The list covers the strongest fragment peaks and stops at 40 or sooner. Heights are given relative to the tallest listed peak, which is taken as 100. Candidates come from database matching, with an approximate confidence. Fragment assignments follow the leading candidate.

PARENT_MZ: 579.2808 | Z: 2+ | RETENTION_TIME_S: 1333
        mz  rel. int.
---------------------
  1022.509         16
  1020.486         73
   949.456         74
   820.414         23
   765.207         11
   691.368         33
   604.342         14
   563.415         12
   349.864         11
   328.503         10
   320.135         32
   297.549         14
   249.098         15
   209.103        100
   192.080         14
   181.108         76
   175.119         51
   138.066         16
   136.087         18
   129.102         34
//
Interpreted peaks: 175.119 y1+ +R, 604.342 y6+, 691.368 y7+ +S, 820.414 y8+ +E, 949.456 y9+ +E, 1020.486 y10+ +A, 209.103 b2+ +HA, 320.135 b3-H2O+, 181.108 a2+
Potential peptides:
1. HAEESGASITR	secure, 99%
Molecular formula: C46H76N16O19 | Bond coverage: 6 of 10 | Precursor neutral mass: 1156.547 Da | Stretches of unproven order: G6-T10

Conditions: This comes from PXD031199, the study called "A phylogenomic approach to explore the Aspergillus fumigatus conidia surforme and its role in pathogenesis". Conditions of this sample: material: conidial surface peptides (trypsin shaving); medium: potato dextrose agar. Cleaved with trypsin. Which instrument? Q Exactive HF.